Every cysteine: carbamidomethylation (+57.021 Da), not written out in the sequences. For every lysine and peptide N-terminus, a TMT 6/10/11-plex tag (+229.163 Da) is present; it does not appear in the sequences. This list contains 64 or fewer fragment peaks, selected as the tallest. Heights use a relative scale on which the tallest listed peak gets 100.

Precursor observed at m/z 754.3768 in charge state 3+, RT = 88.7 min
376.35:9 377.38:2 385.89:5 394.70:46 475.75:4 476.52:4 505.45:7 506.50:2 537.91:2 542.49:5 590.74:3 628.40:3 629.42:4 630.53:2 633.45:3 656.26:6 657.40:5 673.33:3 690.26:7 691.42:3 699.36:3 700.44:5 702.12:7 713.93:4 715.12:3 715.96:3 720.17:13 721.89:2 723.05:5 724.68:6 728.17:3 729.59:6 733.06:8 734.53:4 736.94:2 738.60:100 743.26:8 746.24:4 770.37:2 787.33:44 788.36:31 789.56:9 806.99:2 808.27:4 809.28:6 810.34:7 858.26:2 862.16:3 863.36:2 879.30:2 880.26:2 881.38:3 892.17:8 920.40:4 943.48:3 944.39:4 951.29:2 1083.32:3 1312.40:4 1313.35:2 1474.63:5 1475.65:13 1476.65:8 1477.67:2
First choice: IQFDEGYDNYPGQEK
Confidence: high
PTMs: only the fixed ones; Formula: C96[13C]8H151N21[15N]2O33; Mass error: +1.4 ppm; Explained intensity: 29%; Bonds covered: 7 of 14; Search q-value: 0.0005; From protein: Small ribosomal subunit protein mS31 (MRPS31, Q92665); Position in protein: 226-240; Species: Homo sapiens; Residues the ladder does not order: I1-D4, G6-N9, Q13-E14
Fragment annotation: 376.35 y1, 633.45 y3, 690.26 y4, 787.33 y5, 394.70 y5(2+), 700.44 y10(2+), 733.06 b4, 656.26 b9(2+), 1474.63 b10, 943.48 b14(2+), 673.33 y4-17, 377.38 y1 M+1, 691.42 y4 M+1

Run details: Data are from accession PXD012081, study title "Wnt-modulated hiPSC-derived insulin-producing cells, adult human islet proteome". The origin of the sample is Homo sapiens. Conditions of this sample: run type: fraction series; material: hiPSC-derived pancreatic endocrine cells and adult pancreatic islets (mixed in TMT pool); extract: basic pH reversed-phase peptide fraction. Digest: trypsin. Mass spectrometer: Orbitrap Fusion. Fragmentation method: CID. Fragments were measured at unit resolution, so match them within 0.5 m/z.